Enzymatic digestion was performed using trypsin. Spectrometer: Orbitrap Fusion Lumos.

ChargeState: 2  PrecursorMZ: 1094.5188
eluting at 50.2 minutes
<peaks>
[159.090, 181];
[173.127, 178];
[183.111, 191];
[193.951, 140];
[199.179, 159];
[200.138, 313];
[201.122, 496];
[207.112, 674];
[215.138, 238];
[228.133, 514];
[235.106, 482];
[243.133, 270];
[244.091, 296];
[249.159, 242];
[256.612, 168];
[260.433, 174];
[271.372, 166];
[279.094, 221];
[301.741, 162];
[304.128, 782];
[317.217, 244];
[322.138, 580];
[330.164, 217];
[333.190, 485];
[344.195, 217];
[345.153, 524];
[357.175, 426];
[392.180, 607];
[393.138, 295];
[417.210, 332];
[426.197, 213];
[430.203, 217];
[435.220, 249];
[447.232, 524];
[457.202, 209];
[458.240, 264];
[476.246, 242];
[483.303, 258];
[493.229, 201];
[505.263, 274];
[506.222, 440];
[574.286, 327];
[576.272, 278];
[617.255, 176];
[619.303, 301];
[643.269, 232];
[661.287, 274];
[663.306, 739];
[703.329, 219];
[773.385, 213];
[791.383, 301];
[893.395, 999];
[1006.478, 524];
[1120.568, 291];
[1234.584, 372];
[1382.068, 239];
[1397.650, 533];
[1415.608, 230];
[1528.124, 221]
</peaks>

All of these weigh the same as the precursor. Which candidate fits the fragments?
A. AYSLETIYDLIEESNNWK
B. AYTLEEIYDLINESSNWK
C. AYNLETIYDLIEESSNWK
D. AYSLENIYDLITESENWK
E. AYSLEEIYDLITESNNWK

D fits best. b and y ions matched in the spectrum: 5 for A, 3 for B, 3 for C, 12 for D and 5 for E.

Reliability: high, 99%
Fragment ions: 333.190 = y2 | 447.232 = y3 | 576.272 = y4 | 663.306 = y5 | 893.395 = y7 | 1006.478 = y8 | 1234.584 = y10 | 1397.650 = y11 | 235.106 = b2 | 322.138 = b3 | 435.220 = b4 | 791.383 = b7 | 430.203 = y3-NH3 | 304.128 = b3-H2O | 417.210 = b4-H2O | 773.385 = b7-H2O | 207.112 = a2 | 173.127 = int SL-CO | 183.111 = int SL-H2O | 200.138 = int NI-CO | 201.122 = int SL | 215.138 = int IT | 228.133 = int NI | 243.133 = int LE | 244.091 = int EN | 279.094 = int YD | 330.164 = int SLE | 357.175 = int LEN | 392.180 = int IYD | 493.229 = int YSLE | 505.263 = int IYDL | 506.222 = int NIYD | 159.090 = imm. W